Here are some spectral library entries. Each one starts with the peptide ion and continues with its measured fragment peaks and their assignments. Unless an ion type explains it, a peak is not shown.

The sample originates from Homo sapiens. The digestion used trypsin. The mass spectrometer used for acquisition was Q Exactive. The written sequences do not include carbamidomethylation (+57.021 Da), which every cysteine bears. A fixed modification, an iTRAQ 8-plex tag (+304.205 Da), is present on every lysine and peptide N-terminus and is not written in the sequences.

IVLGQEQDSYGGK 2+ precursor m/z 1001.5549
101.071, Intensität 14 [imm. Q]
136.076, Intensität 52 [imm. Y]
305.210, Intensität 282 [intact tag]
390.299, Intensität 210 [a1]
418.294, Intensität 999 [b1]
451.316, Intensität 130 [y1]
489.369, Intensität 94 [a2]
508.340, Intensität 75 [y2]
517.362, Intensität 509 [b2]
565.357, Intensität 164 [y3]
602.451, Intensität 52 [a3]
630.445, Intensität 177 [b3]
687.470, Intensität 57 [b4]
728.425, Intensität 55 [y4]
930.484, Intensität 51 [y6]
944.569, Intensität 56 [b6]
1041.512, Intensität 13 [y7-NH3]
1058.535, Intensität 38 [y7]
1072.621, Intensität 27 [b7]
1187.655, Intensität 66 [b8]
1256.669, Intensität 14 [b9-H2O]
1355.637, Intensität 14 [y10-NH3]
1372.668, Intensität 72 [y10]
1485.741, Intensität 49 [y11]
1584.824, Intensität 54 [y12]
Conf.: 99%

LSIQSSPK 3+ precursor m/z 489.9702
101.071, Intensität 172 [imm. Q]
274.687, Intensität 441 [y2++]
305.208, Intensität 504 [intact tag]
390.300, Intensität 84 [a1]
418.293, Intensität 593 [b1]
451.315, Intensität 893 [y1]
477.331, Intensität 68 [a2]
487.315, Intensität 584 [b2-H2O]
505.326, Intensität 615 [b2]
548.367, Intensität 999 [y2]
590.418, Intensität 66 [a3]
600.399, Intensität 153 [b3-H2O]
618.409, Intensität 197 [b3]
722.435, Intensität 71 [y4]
746.464, Intensität 73 [b4]
815.488, Intensität 105 [b5-H2O]
833.489, Intensität 62 [b5]
Conf.: 99%

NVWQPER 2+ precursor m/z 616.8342
101.072, Intensität 64 [imm. Q]
112.088, Intensität 75 [imm. R-NH3]
158.093, Intensität 135 [y1-NH3]
159.092, Intensität 131 [imm. W]
175.119, Intensität 999 [y1]
384.188, Intensität 280 [y3-NH3]
401.214, Intensität 203 [y3]
419.252, Intensität 342 [b1]
490.331, Intensität 92 [a2]
512.242, Intensität 59 [y4-NH3]
518.318, Intensität 197 [b2]
529.273, Intensität 92 [y4]
608.329, Intensität 46 [precursor-NH3++]
704.398, Intensität 73 [b3]
715.351, Intensität 154 [y5]
814.424, Intensität 141 [y6]
832.454, Intensität 85 [b4]
Conf.: 95%

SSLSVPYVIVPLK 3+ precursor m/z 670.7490
136.076, Intensität 183 [imm. Y]
305.209, Intensität 295 [intact tag]
331.229, Intensität 147 [y3++]
360.192, Intensität 241 [internal VPY]
392.243, Intensität 60 [b1]
451.315, Intensität 999 [y1]
473.277, Intensität 35 [internal PYVI]
479.276, Intensität 67 [b2]
564.400, Intensität 440 [y2]
592.357, Intensität 150 [b3]
651.395, Intensität 35 [a4]
679.389, Intensität 330 [b4]
750.464, Intensität 98 [a5]
778.458, Intensität 716 [b5]
1038.574, Intensität 348 [b7]
1137.640, Intensität 140 [b8]
Conf.: 99%